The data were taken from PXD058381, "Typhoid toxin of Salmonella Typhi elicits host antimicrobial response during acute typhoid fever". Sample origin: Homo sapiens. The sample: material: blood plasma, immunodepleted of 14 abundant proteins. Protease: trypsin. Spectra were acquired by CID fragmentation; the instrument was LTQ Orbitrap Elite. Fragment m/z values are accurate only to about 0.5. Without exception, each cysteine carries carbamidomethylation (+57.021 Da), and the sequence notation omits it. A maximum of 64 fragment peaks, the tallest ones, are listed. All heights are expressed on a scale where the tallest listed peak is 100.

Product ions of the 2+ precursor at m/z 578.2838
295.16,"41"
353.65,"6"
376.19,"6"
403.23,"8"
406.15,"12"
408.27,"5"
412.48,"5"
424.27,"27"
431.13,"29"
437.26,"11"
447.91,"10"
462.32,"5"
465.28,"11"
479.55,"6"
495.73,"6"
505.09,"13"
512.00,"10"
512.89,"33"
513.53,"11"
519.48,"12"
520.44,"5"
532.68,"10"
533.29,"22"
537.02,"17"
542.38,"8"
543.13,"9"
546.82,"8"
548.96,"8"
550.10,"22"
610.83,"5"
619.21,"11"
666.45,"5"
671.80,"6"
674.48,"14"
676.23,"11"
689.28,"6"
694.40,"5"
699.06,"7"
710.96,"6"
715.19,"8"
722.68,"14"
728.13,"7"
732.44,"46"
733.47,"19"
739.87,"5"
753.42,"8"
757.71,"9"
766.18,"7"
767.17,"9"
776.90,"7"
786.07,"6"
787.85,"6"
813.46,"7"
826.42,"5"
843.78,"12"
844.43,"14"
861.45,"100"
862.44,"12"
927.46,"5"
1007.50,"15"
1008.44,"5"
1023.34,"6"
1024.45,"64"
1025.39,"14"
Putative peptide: FIEDNIEYI
Estimated confidence: near certain, 99%
Molecular formula: C54H78N10O18
Intensity explained: 46%
Cleavages seen: 5 of 8
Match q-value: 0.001
Protein's organism: Homo sapiens
Cleavage: one end was not made by the enzyme
Order not fixed by the main ion series: F1-D4
Fragment annotation: 295.16 (y2), 406.15 (y3-H2O), 424.27 (y3), 505.09 (b4), 619.21 (b5), 715.19 (b6-NH3), 732.44 (b6), 733.47 (b6 iso1), 844.43 (b7-NH3), 861.45 (b7), 862.44 (b7 iso1), 1007.50 (b8-NH3), 1024.45 (b8), 1025.39 (b8 iso1)